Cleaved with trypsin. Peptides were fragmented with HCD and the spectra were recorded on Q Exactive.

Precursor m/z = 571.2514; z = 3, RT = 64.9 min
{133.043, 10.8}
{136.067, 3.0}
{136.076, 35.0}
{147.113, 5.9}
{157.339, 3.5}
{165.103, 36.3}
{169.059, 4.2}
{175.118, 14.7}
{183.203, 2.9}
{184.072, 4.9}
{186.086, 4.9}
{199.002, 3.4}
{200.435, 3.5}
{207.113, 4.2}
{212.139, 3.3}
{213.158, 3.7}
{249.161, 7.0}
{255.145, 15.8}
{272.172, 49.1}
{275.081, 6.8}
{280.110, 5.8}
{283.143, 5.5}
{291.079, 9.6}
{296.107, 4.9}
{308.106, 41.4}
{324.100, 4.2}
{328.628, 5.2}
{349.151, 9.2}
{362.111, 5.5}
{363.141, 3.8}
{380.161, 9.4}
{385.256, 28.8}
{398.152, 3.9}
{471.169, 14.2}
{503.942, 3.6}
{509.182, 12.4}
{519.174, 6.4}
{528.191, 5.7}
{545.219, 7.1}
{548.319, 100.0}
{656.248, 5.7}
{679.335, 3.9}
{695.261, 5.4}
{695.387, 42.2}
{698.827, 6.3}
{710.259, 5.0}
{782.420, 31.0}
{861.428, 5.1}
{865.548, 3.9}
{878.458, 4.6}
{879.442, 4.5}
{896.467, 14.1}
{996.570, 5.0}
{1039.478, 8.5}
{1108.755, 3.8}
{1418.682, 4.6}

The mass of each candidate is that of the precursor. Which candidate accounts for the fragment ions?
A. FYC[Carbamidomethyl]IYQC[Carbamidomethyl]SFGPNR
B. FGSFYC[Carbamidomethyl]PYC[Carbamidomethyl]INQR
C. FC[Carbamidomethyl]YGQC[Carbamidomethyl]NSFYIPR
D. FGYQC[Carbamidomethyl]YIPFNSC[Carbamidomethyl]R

Answer C: FC[Carbamidomethyl]YGQC[Carbamidomethyl]NSFYIPR.

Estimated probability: 99%
Peaks accounted for: 175.12 (y1) | 272.17 (y2) | 385.26 (y3) | 548.32 (y4) | 695.39 (y5) | 782.42 (y6) | 896.47 (y7) | 308.11 (b2) | 471.17 (b3) | 528.19 (b4) | 656.25 (b5) | 255.15 (y2-NH3) | 878.46 (y7-H2O) | 879.44 (y7-NH3) | 280.11 (a2) | 186.09 (int(GQ)) | 275.08 (int(C[Carbamidomethyl]N)) | 296.11 (int(C[Carbamidomethyl]Y-CO)) | 324.10 (int(C[Carbamidomethyl]Y)) | 349.15 (int(YGQ)) | 362.11 (int(C[Carbamidomethyl]NS)) | 509.18 (int(C[Carbamidomethyl]YGQ)) | 133.04 (imm C(cam)) | 136.08 (imm Y)